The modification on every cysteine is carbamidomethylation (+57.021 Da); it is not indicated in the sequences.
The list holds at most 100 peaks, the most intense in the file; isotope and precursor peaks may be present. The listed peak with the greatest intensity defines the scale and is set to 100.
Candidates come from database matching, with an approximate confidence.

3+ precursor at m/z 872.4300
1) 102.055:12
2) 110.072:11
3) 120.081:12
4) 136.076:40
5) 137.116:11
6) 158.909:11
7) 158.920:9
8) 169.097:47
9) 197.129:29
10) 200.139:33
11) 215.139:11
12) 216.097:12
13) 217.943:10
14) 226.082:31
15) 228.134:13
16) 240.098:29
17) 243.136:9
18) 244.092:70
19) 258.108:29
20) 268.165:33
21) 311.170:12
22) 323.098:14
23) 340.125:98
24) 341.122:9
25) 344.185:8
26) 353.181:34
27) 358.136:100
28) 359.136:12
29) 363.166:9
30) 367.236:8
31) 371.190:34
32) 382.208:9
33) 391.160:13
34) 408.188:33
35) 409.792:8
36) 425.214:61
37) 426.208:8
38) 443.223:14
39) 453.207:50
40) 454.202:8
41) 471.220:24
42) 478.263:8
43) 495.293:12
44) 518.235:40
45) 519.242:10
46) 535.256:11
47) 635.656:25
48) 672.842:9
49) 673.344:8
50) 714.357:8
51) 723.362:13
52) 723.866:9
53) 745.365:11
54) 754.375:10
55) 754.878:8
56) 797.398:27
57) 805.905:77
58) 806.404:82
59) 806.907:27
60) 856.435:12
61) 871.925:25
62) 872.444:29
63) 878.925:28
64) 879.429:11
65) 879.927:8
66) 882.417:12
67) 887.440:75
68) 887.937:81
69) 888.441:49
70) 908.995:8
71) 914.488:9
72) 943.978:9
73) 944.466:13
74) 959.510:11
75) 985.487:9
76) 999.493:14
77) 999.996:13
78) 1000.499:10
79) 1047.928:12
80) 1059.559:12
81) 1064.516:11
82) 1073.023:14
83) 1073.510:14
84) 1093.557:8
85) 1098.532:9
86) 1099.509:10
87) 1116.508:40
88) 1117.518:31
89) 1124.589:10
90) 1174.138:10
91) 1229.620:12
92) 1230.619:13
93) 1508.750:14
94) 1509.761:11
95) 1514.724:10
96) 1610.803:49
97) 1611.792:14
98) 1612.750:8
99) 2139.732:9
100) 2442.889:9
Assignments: 518.235 -> y4, 745.365 -> y6, 882.417 -> y7, 1116.508 -> y9, 1229.620 -> y10, 1610.803 -> y14, 805.905 -> y14++, 887.440 -> y15++, 943.978 -> y16++, 244.092 -> b2, 358.136 -> b3, 471.220 -> b4, 363.166 -> y3-H2O, 1099.509 -> y9-NH3, 797.398 -> y14-NH3++, 878.925 -> y15-NH3++, 999.493 -> y17-NH3++, 226.082 -> b2-H2O, 340.125 -> b3-H2O, 453.207 -> b4-H2O, 102.055 -> a1, 216.097 -> a2, 443.223 -> a4, 197.129 -> internal PV, 200.139 -> internal NI-CO, 215.139 -> internal IE-CO, 228.134 -> internal NI, 240.098 -> internal EQ-H2O, 243.136 -> internal IE, 258.108 -> internal EQ, 311.170 -> internal PVN, 353.181 -> internal IEQ-H2O, 371.190 -> internal IEQ, 382.208 -> internal PVNA, 495.293 -> internal PVNAI, 110.072 -> imm H, 120.081 -> imm F, 136.076 -> imm Y, 359.136 -> b3 iso1, 519.242 -> y4 iso1, 806.404 -> y14++ iso1, 806.907 -> y14++ iso2, 879.429 -> y15-NH3++ iso1, 879.927 -> y15-NH3++ iso2, 887.937 -> y15++ iso1, 888.441 -> y15++ iso2, 999.996 -> y17-NH3++ iso1, 1000.499 -> y17-NH3++ iso2, 1117.518 -> y9 iso1, 1230.619 -> y10 iso1
Best candidate: ENNIEQIYPVNAISFHNIHNTF as its M+1 isotope
Posterior probability: 80%
Close rivals: ENNIEQ(deam)IYPVNAISFHNIHNTF, 5%
The 1 Da shift has two readings: isotope or deamidation.
Source protein: Mitotic checkpoint protein BUB3 (BUB3, O43684) | Protein positions: 228-249 | Taxon: Homo sapiens | Observed mass: 2614.268 Da (M+1 peak)

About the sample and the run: The analysed material came from Homo sapiens. The fragments were produced by HCD.